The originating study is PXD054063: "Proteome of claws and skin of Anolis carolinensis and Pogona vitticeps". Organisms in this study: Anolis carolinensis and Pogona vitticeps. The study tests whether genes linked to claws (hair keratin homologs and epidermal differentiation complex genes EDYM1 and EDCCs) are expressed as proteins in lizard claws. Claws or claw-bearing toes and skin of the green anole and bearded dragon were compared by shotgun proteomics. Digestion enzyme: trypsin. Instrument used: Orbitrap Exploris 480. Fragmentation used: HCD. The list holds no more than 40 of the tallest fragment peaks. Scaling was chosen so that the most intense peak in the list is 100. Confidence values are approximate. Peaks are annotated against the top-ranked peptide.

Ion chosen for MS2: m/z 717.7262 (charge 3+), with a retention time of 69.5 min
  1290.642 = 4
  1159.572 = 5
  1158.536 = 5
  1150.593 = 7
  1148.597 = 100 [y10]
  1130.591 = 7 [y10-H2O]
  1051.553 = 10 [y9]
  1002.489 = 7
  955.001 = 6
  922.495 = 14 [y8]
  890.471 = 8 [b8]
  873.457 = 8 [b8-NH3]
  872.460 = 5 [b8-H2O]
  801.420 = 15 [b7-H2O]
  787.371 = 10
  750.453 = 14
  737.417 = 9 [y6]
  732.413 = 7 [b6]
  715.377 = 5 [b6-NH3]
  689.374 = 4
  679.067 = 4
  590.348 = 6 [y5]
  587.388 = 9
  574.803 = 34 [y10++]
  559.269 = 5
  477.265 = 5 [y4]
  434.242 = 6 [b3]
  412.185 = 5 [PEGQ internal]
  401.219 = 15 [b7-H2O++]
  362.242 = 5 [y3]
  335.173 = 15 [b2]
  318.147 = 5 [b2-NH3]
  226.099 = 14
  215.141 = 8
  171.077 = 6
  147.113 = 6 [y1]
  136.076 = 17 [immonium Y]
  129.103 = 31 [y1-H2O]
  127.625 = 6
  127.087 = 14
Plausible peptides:
#1 [Carbamyl]-YKVLNASAIPEGQFIDSKK 65%
#2 YK[Carbamyl]VLNASAIPEGQFIDSKK 20%
Measured neutral mass: 2150.157 Da